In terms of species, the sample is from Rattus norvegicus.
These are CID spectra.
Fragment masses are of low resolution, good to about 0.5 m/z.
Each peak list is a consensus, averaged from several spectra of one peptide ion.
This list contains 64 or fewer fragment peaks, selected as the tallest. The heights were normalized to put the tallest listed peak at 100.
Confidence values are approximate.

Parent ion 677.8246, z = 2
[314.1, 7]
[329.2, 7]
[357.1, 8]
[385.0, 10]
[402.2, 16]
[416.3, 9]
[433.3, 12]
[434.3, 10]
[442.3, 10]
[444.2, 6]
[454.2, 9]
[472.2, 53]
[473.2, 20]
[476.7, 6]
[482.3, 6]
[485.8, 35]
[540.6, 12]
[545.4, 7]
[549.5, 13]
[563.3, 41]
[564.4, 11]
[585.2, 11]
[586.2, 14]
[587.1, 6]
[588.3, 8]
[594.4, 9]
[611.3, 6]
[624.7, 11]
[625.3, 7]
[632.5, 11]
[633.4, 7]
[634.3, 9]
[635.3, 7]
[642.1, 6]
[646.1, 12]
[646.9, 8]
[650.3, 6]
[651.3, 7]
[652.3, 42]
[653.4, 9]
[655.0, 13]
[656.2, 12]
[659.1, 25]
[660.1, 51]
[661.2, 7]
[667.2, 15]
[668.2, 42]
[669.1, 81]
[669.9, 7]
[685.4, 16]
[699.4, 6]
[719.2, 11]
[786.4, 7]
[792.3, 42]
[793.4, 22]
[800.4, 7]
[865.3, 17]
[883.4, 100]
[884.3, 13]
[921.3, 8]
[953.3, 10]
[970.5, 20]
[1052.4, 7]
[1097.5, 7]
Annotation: y3 402.2; y5 588.3; y6 685.4; y7 786.4; y8 883.4; y8²⁺ 442.3; y9 970.5; y9²⁺ 485.8; b3 314.1; b5 472.2; b10 953.3; b11 1052.4; y9-H2O²⁺ 476.7; b5-H2O 454.2; b7-H2O 652.3; a4 357.1; a5 444.2; parent-H2O²⁺ 669.1; b5+i 473.2; b7-H2O+i 653.4; y8+i 884.3
Top hit: C(+39.99)LGASPTPGEVQR
Est. probability: 0.99
Runners-up: none
Modifications: cyclised carbamidomethylation on C1; Intensity explained: 46%; Bond coverage: 8 of 12